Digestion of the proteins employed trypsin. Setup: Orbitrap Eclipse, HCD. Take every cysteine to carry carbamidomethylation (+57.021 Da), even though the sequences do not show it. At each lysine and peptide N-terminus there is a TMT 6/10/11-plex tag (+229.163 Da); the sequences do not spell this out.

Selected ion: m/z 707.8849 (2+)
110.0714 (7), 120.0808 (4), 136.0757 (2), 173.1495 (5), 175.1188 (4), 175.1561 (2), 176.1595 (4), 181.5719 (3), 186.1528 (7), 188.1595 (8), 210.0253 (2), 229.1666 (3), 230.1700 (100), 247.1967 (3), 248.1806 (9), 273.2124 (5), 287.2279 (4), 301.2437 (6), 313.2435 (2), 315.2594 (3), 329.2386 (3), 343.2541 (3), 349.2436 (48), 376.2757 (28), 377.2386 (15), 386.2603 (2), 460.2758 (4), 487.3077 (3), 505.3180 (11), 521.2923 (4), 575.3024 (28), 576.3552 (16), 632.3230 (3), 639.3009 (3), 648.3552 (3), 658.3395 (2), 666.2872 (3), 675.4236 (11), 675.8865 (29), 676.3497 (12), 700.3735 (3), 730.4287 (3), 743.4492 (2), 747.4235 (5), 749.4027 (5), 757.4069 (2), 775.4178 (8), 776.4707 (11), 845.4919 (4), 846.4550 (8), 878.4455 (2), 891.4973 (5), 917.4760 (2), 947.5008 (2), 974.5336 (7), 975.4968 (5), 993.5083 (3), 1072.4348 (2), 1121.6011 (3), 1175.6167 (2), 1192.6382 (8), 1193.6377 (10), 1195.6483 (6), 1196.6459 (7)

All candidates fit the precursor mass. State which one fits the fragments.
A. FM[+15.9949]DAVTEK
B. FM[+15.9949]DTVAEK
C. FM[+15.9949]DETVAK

B - FM[+15.9949]DTVAEK.

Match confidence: 0.99
Interpreted peaks:
y1 +K 376.2757
y2 +E 505.3180
y3 +A 576.3552
y4 +V 675.4236
y5 +T 776.4707
y6 +D 891.4973
b1 +F 377.2386
b3 +M[+15.9949]D 639.3009
y2-H2O 487.3077
y7-CH4SO 974.5336
b2-CH4SO 460.2758
b3-CH4SO 575.3024
b4-CH4SO 676.3497
b5-CH4SO 775.4178
b6-CH4SO 846.4550
b7-CH4SO 975.4968
a1 349.2436
prec-CH4SO²⁺ 675.8865
immonium F 120.0808
whole tag 230.1700